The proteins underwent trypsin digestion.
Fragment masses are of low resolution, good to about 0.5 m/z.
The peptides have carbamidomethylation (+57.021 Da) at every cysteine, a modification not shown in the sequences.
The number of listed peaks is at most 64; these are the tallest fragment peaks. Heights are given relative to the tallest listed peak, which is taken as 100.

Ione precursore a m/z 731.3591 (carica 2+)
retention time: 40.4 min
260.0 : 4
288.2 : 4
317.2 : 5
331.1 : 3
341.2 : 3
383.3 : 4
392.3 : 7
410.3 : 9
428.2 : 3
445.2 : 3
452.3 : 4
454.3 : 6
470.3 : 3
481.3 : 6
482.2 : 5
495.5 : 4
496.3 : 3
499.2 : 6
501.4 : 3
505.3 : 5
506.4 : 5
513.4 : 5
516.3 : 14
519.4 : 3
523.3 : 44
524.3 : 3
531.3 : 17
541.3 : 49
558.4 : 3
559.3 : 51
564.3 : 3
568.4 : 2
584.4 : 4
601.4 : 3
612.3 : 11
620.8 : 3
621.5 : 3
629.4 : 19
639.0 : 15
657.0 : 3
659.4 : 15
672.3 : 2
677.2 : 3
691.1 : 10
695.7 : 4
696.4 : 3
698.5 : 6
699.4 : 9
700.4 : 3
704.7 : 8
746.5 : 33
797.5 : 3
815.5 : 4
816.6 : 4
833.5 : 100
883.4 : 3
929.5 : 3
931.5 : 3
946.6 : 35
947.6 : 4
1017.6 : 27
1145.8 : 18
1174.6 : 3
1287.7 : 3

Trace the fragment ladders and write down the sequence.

The precursor's neutral mass is 1460.704 Da, given m/z 731.3591 and charge 2+.

Here is the y series, read from the C-terminus and starting from water plus a proton (19.018):
y2 288.2: +269.2 = a gap consistent with L/I + R
y4 531.3: +243.1 = a gap consistent with D + K/Q, or E + N, or G + W, or R + S
y5 659.4: +128.1 = K/Q
y6 746.5: +87.1 = S
y7 833.5: +87.0 = S
y8 946.6: +113.1 = L/I
y9 1017.6: +71.0 = A
y10 1145.8: +128.2 = K/Q
What remains between the final y ion and the whole peptide (MH+)? 315.9 = a gap consistent with C(+57.02) + R

b series, reading in from the N-terminus, initial value a proton (1.007):
b 317.2: +316.2 = a gap consistent with C(+57.02) + R
b 445.2: +128.0 = K/Q
b 516.3: +71.1 = A
b 629.4: +113.1 = L/I
b 931.5: +302.1 = residues left unassigned
b 1174.6: +243.1 = a gap consistent with D + K/Q, or E + N, or G + W, or R + S
b 1287.7: +113.1 = L/I
MH+ minus water minus the last b ion: 156.0 = R

Putting the steps together: {316.2}(K/Q)ALSS(K/Q){243.1}LR. This is not a full sequence. Each L may be isoleucine.

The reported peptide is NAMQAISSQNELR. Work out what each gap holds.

The gap of 316.2 is NAM, calculated 316.121.
The gap of 243.1 is NE, calculated 243.086.
Calculated mass 1460.704 Da; observed 1460.704 Da.

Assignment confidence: 99%
Annotated peaks: 288.2: y2 | 317.2: b3 | 428.2: b4-NH3 | 445.2: b4 | 499.2: b5-NH3 | 513.4: y4-H2O | 516.3: b5 | 531.3: y4 | 612.3: b6-NH3 | 629.4: b6 | 639.0: y11²⁺ | 659.4: y5 | 698.5: b7-H2O | 699.4: b7-NH3 | 700.4: b7-NH3 iso1 | 746.5: y6 | 815.5: y7-H2O | 833.5: y7 | 929.5: y8-NH3 | 931.5: b9 | 946.6: y8 | 947.6: y8 iso1 | 1017.6: y9 | 1145.8: y10 | 1174.6: b11 | 1287.7: b12